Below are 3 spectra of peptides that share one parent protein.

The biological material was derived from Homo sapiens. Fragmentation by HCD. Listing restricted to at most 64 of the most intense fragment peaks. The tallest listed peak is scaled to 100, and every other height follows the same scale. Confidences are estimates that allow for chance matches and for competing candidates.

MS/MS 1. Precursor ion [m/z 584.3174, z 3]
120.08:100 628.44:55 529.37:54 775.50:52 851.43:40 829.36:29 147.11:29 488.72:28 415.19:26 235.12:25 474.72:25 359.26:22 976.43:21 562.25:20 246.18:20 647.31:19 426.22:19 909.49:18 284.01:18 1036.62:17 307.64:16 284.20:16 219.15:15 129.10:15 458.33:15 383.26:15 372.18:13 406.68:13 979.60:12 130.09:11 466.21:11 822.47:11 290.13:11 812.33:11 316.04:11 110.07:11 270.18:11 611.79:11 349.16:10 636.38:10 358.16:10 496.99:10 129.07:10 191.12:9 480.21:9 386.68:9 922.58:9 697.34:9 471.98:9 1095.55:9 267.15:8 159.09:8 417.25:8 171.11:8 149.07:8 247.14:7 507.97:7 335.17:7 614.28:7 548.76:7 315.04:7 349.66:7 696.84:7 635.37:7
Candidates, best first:
1) PHHQNTGGFFVAVLVK, 0.99
Assigned peaks:
110.07	imm. H
120.08	imm. F
129.10	y1-H2O
130.09	y1-NH3
147.11	y1
171.11	internal VA
219.15	internal FV-CO
235.12	b2
246.18	y2
247.14	internal FV
270.18	internal VAV
284.20	internal AVL
307.64	b5 2+
349.16	b6-H2O 2+
349.66	b6-NH3 2+
358.16	b6 2+
359.26	y3
372.18	b3
383.26	internal VAVL
386.68	b7 2+
406.68	b8-NH3 2+
415.19	b8 2+
417.25	internal FVAV
458.33	y4
480.21	b9-NH3 2+
488.72	b9 2+
529.37	y5
562.25	b10 2+
611.79	b11 2+
614.28	b5
628.44	y6
647.31	b12 2+
696.84	b13 2+
775.50	y7
829.36	b8
922.58	y8
976.43	b9
979.60	y9
1036.62	y10

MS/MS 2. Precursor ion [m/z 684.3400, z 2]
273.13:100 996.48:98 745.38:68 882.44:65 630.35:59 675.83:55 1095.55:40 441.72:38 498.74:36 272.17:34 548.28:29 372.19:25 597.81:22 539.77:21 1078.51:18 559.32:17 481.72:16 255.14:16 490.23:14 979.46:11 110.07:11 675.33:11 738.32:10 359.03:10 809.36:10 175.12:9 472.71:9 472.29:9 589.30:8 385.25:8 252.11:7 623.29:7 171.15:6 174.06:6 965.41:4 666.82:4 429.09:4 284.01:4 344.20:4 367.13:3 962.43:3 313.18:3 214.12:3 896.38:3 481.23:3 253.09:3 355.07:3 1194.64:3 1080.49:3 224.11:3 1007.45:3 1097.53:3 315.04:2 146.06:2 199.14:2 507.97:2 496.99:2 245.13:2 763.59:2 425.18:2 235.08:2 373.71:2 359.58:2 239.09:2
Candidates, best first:
1) [Acetyl]-MVVNHDASSIPR, 0.99
Assigned peaks:
110.07	imm. H
146.06	a1
171.15	internal VV-CO
174.06	b1
175.12	y1
199.14	internal VV
214.12	internal VN
224.11	internal NH-CO
245.13	a2
252.11	internal NH
253.09	internal HD
255.14	y2-NH3
272.17	y2
273.13	b2
313.18	internal VVN
344.20	a3
367.13	internal NHD
372.19	b3
385.25	y3
441.72	y8 2+
472.29	y4
490.23	y9-NH3 2+
498.74	y9 2+
539.77	y10-NH3 2+
548.28	y10 2+
559.32	y5
589.30	y11-NH3 2+
597.81	y11 2+
623.29	b5
630.35	y6
675.33	precursor-H2O 2+
675.83	precursor-NH3 2+
738.32	b6
745.38	y7
809.36	b7
882.44	y8
896.38	b8
965.41	b9-H2O
979.46	y9-NH3
996.48	y9
1095.55	y10

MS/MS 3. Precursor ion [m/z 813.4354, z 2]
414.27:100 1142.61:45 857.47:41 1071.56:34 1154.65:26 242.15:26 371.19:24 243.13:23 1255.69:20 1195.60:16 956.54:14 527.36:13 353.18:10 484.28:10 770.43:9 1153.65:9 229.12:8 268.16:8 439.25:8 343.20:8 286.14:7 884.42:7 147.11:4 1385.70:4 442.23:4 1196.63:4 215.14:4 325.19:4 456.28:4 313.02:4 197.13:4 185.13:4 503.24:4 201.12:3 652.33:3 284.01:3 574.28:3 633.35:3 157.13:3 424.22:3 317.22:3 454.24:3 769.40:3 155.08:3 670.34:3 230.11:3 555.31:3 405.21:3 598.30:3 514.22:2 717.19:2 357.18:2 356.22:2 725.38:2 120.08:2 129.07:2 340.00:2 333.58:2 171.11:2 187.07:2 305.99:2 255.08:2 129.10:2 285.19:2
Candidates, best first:
1) GALELADVSNELPGLK, 0.90
Assigned peaks:
129.07	b2
129.10	y1-H2O
147.11	y1
155.08	internal PG
157.13	internal AL-CO
171.11	internal GL
185.13	internal AL
187.07	internal AD
215.14	internal LE-CO
242.15	b3
243.13	internal LE
268.16	internal LPG
286.14	internal ADV
317.22	y3
343.20	a4
353.18	b4-H2O
356.22	internal LEL
357.18	internal NEL
371.19	b4
414.27	y4
456.28	a5
484.28	b5
527.36	y5
555.31	b6
652.33	b7-H2O
670.34	b7
769.40	b8
770.43	y7
857.47	y8
956.54	y9
1071.56	y10
1142.61	y11
1195.60	b12-NH3
1255.69	y12

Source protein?
RNA cytosine C(5)-methyltransferase NSUN2 (NSUN2, Q08J23).

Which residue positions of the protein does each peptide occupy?
MVVNHDASSIPR (237-248), GALELADVSNELPGLK (341-356), PHHQNTGGFFVAVLVK (414-429).

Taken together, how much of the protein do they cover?
Residues covered: 44; residues in the protein: 767; coverage: 6%.